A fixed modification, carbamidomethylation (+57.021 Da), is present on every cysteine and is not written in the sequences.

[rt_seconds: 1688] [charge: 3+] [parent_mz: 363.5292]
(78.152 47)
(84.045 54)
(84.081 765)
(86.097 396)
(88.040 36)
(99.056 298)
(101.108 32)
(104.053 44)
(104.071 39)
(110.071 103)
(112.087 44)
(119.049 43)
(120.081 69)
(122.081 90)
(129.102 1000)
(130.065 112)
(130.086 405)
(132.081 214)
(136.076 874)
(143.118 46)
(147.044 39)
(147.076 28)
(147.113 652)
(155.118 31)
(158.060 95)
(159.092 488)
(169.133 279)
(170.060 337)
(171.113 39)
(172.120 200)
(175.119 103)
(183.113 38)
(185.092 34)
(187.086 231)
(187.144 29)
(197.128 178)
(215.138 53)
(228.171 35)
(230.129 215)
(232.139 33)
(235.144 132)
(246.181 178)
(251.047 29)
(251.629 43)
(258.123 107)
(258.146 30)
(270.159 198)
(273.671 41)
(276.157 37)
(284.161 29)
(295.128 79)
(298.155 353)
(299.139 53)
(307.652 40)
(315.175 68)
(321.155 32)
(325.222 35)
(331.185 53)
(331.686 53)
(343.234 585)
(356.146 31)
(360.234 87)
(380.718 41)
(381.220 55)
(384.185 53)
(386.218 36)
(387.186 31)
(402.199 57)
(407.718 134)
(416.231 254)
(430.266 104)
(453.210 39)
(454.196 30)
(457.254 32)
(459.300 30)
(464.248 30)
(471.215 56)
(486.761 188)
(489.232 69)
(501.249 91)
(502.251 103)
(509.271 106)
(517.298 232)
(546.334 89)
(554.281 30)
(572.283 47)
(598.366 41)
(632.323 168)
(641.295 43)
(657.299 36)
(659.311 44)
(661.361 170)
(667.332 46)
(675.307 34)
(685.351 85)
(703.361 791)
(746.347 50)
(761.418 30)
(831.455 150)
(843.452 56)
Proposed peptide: AWKADSSPVK
Confidence: firm
Modified residues: none | Formula: C49H77N13O15 | Calculated monoisotopic mass: 1087.5662 Da | Bond coverage: 9 of 9 | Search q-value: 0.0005 | Termini: one end was not made by the enzyme
Labelled peaks: 147.113 y1; 246.181 y2; 343.234 y3; 172.120 y3^2; 430.266 y4; 517.298 y5; 632.323 y6; 703.361 y7; 831.455 y8; 416.231 y8^2; 509.271 y9^2; 258.123 b2; 386.218 b3; 457.254 b4; 572.283 b5; 659.311 b6; 746.347 b7; 129.102 y1-H2O; 130.086 y1-NH3; 228.171 y2-H2O; 325.222 y3-H2O; 685.351 y7-H2O; 407.718 y8-NH3^2; 321.155 b6-H2O^2; 230.129 a2; 284.161 int(SPV); 402.199 int(KADS); 84.081 imm. K-NH3; 88.040 imm. D; 101.108 imm. K; 159.092 imm. W

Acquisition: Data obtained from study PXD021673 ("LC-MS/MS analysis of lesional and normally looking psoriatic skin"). Sampled organism(s): Homo sapiens. For digestion, trypsin was used. Data were collected with HCD fragmentation on Q Exactive.